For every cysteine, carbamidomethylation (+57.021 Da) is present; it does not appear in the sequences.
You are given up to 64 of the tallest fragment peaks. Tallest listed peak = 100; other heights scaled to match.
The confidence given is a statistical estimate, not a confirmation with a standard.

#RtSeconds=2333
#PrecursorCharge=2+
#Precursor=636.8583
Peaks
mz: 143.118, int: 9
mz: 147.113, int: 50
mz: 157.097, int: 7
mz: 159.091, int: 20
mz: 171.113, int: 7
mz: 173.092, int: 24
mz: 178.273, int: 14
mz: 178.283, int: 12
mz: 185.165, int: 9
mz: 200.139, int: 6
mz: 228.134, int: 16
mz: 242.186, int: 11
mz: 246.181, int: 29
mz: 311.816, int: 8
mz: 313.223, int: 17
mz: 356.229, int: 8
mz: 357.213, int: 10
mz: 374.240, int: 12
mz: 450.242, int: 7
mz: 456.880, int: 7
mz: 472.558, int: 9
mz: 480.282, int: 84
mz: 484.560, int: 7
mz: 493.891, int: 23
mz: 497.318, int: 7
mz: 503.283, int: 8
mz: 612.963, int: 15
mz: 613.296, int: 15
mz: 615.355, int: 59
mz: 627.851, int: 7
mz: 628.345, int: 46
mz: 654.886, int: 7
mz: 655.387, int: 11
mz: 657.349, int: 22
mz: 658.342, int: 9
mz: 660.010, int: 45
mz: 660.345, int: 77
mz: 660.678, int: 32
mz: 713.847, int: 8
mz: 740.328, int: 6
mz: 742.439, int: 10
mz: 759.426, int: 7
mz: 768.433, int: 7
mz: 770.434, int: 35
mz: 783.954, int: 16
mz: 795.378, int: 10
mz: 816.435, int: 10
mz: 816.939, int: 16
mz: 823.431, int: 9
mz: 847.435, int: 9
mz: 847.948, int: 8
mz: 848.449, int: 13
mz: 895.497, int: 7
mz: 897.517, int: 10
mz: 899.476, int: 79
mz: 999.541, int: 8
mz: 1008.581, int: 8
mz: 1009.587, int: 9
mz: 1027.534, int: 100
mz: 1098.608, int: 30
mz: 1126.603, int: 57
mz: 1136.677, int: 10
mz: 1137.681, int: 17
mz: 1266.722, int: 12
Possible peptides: {"(carb)-ILRACIEQVK": "65%", "(carb)-LLRACIEQVK": "20%"}
I/L variants: identical fragment masses.
Observed mass: 1271.702 Da
Ion assignments, taking the likeliest candidate:
  147.113 y1
  246.181 y2
  374.240 y3
  503.283 y4
  847.435 y7
  157.097 b1
  497.318 b4
  657.349 b5
  770.434 b6
  899.476 b7
  450.242 b7²⁺
  1027.534 b8
  1126.603 b9
  356.229 y3-H2O
  357.213 y3-NH3
  1098.608 y9-H2O
  242.186 a2
  742.439 a6
  999.541 a8
  627.851 precursor-H2O²⁺
  628.345 precursor-NH3²⁺
  200.139 QV-CO internal
  228.134 QV internal

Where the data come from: Species in the dataset: Homo sapiens and Mus musculus. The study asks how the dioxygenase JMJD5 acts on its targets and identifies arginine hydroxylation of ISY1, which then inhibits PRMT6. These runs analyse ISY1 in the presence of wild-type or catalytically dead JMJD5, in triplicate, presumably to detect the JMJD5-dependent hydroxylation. Experimental condition: genotype: JMJD5 wild type. Protease for the digest: trypsin. Fragmentation by HCD; spectra measured on Orbitrap Fusion Lumos.